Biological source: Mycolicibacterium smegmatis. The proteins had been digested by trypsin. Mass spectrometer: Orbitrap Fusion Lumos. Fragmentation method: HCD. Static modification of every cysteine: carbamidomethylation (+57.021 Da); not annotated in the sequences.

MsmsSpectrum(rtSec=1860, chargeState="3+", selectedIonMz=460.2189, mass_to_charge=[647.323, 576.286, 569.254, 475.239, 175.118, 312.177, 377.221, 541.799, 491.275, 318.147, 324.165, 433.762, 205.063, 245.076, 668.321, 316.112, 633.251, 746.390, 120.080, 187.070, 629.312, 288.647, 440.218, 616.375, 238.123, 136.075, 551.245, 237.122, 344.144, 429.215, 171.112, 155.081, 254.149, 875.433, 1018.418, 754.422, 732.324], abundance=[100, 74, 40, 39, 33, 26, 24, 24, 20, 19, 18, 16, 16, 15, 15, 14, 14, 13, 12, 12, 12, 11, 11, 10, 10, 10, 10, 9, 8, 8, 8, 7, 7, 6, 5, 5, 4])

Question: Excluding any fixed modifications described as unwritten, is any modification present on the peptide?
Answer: Yes, the peptide has oxidation on M1.

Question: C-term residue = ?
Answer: Arginine, i.e. R.

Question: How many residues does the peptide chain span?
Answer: The peptide is 12 residues long.

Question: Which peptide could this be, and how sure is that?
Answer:
  M[Oxidation]GLADEVATYHR	99%

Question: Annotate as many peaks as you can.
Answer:
647.323,y5+
576.286,y4+
569.254,b6-CH4SO+
475.239,y3+
175.118,y1+
312.177,y2+
318.147,b3+
324.165,y5++
205.063,b2+
245.076,int DE
668.321,b7-CH4SO+
316.112,int ADE
633.251,b6+
746.390,y6+
187.070,int AD
629.312,y5-H2O+
288.647,y4++
238.123,y3++
136.075,immonium Y
344.144,int DEV
429.215,y7-H2O++
171.112,int GL
254.149,b3-CH4SO+
875.433,y7+
732.324,b7+